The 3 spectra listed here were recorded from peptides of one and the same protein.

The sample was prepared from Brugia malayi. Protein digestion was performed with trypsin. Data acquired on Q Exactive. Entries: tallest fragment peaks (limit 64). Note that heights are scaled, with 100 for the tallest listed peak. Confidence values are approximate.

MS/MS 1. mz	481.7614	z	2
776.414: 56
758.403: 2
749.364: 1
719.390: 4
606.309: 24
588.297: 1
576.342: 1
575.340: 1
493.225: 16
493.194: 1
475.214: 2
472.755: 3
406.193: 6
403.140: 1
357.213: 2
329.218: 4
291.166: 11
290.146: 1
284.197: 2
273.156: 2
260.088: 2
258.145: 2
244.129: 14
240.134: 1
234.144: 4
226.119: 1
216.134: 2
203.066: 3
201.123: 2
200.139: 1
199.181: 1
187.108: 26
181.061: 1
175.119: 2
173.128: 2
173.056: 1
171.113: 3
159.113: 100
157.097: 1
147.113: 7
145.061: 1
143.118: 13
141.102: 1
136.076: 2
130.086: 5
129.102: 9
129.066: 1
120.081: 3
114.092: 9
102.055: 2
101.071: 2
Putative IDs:
* SVGIISDGSK 0.99
Interpreted peaks:
| m/z | ion |
|---|---|
| 129.102 | y1-H2O+ |
| 130.086 | y1-NH3+ |
| 143.118 | internal GI-CO |
| 145.061 | internal GS |
| 147.113 | y1+ |
| 157.097 | internal VG |
| 159.113 | a2+ |
| 171.113 | internal GI |
| 173.056 | internal DG |
| 173.128 | internal IS-CO |
| 187.108 | b2+ |
| 201.123 | internal IS |
| 203.066 | internal SD |
| 216.134 | a3+ |
| 226.119 | b3-H2O+ |
| 234.144 | y2+ |
| 244.129 | b3+ |
| 260.088 | internal SDG |
| 273.156 | y3-H2O+ |
| 284.197 | internal GII |
| 291.166 | y3+ |
| 329.218 | a4+ |
| 357.213 | b4+ |
| 406.193 | y4+ |
| 472.755 | parent-H2O++ |
| 475.214 | y5-H2O+ |
| 493.225 | y5+ |
| 588.297 | y6-H2O+ |
| 606.309 | y6+ |
| 719.390 | y7+ |
| 758.403 | y8-H2O+ |
| 776.414 | y8+ |

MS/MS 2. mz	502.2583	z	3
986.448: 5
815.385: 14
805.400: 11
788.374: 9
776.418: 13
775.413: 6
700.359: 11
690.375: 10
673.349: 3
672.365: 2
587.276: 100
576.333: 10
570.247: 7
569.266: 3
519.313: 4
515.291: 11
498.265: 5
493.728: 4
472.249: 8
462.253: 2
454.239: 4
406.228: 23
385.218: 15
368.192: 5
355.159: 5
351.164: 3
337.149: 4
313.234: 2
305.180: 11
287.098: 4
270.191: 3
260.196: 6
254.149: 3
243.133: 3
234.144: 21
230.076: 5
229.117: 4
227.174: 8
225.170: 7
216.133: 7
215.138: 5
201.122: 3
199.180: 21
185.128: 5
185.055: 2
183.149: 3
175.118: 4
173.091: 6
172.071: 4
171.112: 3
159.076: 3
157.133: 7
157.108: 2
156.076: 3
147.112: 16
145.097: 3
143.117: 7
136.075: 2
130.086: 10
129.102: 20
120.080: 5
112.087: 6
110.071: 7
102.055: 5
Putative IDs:
* RLDSDIDNGLTASK 0.99
Interpreted peaks:
| m/z | ion |
|---|---|
| 112.087 | immonium R-NH3 |
| 129.102 | y1-H2O+ |
| 130.086 | y1-NH3+ |
| 143.117 | internal GL-CO |
| 145.097 | internal TA-CO |
| 147.112 | y1+ |
| 159.076 | internal AS |
| 171.112 | internal GL |
| 172.071 | internal NG |
| 173.091 | internal TA |
| 201.122 | internal LD-CO |
| 215.138 | internal LT |
| 216.133 | y2-H2O+ |
| 229.117 | internal LD |
| 230.076 | internal DN |
| 234.144 | y2+ |
| 270.191 | b2+ |
| 287.098 | internal DNG |
| 305.180 | y3+ |
| 368.192 | b3-NH3+ |
| 385.218 | b3+ |
| 406.228 | y4+ |
| 454.239 | b4-H2O+ |
| 472.249 | b4+ |
| 493.728 | b9++ |
| 519.313 | y5+ |
| 569.266 | b5-H2O+ |
| 570.247 | b5-NH3+ |
| 576.333 | y6+ |
| 587.276 | b5+ |
| 672.365 | y7-H2O+ |
| 673.349 | y7-NH3+ |
| 690.375 | y7+ |
| 700.359 | b6+ |
| 788.374 | y8-NH3+ |
| 805.400 | y8+ |
| 815.385 | b7+ |
| 986.448 | b9+ |

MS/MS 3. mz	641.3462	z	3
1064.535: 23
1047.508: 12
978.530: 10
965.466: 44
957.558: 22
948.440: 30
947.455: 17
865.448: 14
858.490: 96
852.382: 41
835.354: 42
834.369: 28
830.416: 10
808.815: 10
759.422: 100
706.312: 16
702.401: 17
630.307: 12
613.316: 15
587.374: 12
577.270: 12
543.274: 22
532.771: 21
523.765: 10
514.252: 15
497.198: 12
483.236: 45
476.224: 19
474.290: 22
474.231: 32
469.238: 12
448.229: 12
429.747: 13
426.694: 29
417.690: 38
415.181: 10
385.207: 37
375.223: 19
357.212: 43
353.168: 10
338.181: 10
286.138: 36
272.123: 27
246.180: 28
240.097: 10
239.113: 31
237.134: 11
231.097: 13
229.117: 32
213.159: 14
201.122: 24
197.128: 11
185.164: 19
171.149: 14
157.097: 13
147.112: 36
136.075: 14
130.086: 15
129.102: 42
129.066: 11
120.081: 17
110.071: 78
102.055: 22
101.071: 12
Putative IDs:
* QQVHTEELVVGDIVEVK 0.99
Interpreted peaks:
| m/z | ion |
|---|---|
| 101.071 | a1+ |
| 102.055 | immonium E |
| 110.071 | immonium H |
| 129.102 | y1-H2O+ |
| 130.086 | y1-NH3+ |
| 147.112 | y1+ |
| 157.097 | internal VG |
| 185.164 | internal LV-CO |
| 201.122 | internal DI-CO |
| 213.159 | internal LV |
| 229.117 | internal DI |
| 231.097 | internal TE |
| 237.134 | internal VH |
| 239.113 | b2-H2O+ |
| 240.097 | b2-NH3+ |
| 246.180 | y2+ |
| 272.123 | internal VGD |
| 286.138 | internal GDI |
| 338.181 | b3-H2O+ |
| 353.168 | b6-H2O++ |
| 357.212 | y3-H2O+ |
| 375.223 | y3+ |
| 385.207 | internal VGDI |
| 417.690 | b7-H2O++ |
| 426.694 | b7++ |
| 429.747 | y8++ |
| 474.231 | b8-H2O++ |
| 474.290 | y4+ |
| 476.224 | b4-NH3+ |
| 483.236 | b8++ |
| 497.198 | internal HTEE |
| 523.765 | b9-H2O++ |
| 532.771 | b9++ |
| 577.270 | b5-NH3+ |
| 587.374 | y5+ |
| 702.401 | y6+ |
| 706.312 | b6-NH3+ |
| 759.422 | y7+ |
| 830.416 | b15-NH3++ |
| 834.369 | b7-H2O+ |
| 835.354 | b7-NH3+ |
| 852.382 | b7+ |
| 858.490 | y8+ |
| 947.455 | b8-H2O+ |
| 948.440 | b8-NH3+ |
| 957.558 | y9+ |
| 965.466 | b8+ |
| 1047.508 | b9-NH3+ |
| 1064.535 | b9+ |

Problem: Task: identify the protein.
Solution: Sodium/potassium-transporting ATPase subunit alpha (bma-eat-6, A0A0K0J331).

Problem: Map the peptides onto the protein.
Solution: RLDSDIDNGLTASK (43-56), QQVHTEELVVGDIVEVK (167-183), SVGIISDGSK (619-628).

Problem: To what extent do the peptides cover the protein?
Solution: Of the 1012 residues in the protein, the peptides cover 41, or 4%.